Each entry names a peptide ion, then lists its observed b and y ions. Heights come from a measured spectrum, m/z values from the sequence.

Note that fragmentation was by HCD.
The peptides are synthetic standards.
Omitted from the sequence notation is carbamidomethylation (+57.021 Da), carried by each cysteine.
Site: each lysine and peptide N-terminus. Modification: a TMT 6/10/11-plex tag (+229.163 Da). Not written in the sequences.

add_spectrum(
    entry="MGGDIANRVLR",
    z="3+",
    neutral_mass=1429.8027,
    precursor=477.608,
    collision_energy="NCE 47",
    peaks={175.119: (79.00, "y1"), 272.190: (4.00, "y4(2+)"), 288.203: (16.00, "y2"), 329.211: (2.00, "y5(2+)"), 361.211: (15.00, "b1"), 364.730: (4.00, "y6(2+)"), 387.271: (16.00, "y3"), 418.232: (15.00, "b2"), 421.272: (18.01, "y7(2+)"), 475.254: (23.00, "b3"), 522.777: (3.00, "b8(2+)"), 535.807: (2.00, "y10(2+)"), 590.281: (100.00, "b4"), 703.365: (6.00, "b5"), 728.453: (1.00, "y6"), 774.402: (2.00, "b6"), 888.445: (1.00, "b7")}
)

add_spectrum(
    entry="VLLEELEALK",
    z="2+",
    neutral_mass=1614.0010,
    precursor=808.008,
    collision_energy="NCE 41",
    peaks={329.239: (100.00, "b1"), 376.276: (68.02, "y1"), 442.323: (81.98, "b2"), 489.360: (32.01, "y2"), 555.407: (39.99, "b3"), 560.397: (42.99, "y3"), 684.449: (42.99, "b4"), 689.440: (23.00, "y4"), 802.524: (21.00, "y5"), 813.492: (56.98, "b5"), 926.576: (24.00, "b6"), 931.566: (16.00, "y6"), 1055.619: (35.01, "b7"), 1060.609: (15.00, "y7"), 1126.656: (18.99, "b8"), 1173.693: (12.00, "y8"), 1239.740: (5.00, "b9"), 1286.777: (12.00, "y9")}
)

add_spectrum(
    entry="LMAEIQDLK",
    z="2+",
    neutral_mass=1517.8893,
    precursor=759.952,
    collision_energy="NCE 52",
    peaks={343.254: (100.00, "b1"), 376.276: (24.00, "y1"), 474.295: (68.99, "b2"), 489.360: (18.99, "y2"), 545.332: (38.99, "b3"), 604.387: (3.00, "y3"), 674.374: (36.01, "b4"), 732.445: (2.00, "y4"), 787.459: (3.00, "b5"), 915.517: (2.00, "b6"), 1030.544: (2.00, "b7")}
)